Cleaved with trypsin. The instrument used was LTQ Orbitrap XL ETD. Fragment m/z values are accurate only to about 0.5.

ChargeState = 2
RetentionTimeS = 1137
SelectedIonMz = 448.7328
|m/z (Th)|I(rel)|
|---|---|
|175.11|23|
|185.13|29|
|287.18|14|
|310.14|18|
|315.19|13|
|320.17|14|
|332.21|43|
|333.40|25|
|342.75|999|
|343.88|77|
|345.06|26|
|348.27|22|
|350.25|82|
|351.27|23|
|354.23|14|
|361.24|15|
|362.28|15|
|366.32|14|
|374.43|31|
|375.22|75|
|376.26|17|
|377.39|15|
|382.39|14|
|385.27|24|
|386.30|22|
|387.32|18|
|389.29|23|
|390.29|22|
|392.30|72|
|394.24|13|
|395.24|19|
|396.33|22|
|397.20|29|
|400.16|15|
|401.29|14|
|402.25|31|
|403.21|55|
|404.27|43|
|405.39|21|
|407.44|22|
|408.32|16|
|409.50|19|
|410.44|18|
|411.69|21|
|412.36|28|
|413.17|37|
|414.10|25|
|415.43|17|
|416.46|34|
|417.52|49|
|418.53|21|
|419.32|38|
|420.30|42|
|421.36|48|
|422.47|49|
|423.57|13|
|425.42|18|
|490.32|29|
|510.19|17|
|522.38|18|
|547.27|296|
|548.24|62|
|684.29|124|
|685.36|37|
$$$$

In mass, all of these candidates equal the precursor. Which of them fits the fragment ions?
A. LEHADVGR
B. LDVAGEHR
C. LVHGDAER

(C)

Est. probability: 99%
Fragment annotation: [(175.11, "y1"), (185.13, "a2"), (332.21, "b3-18"), (342.75, "y6^2"), (350.25, "b3"), (351.27, "b3 M+1"), (375.22, "y3"), (376.26, "y3 M+1"), (389.29, "b4-18"), (490.32, "y4"), (547.27, "y5"), (548.24, "y5 M+1"), (684.29, "y6"), (685.36, "y6 M+1")]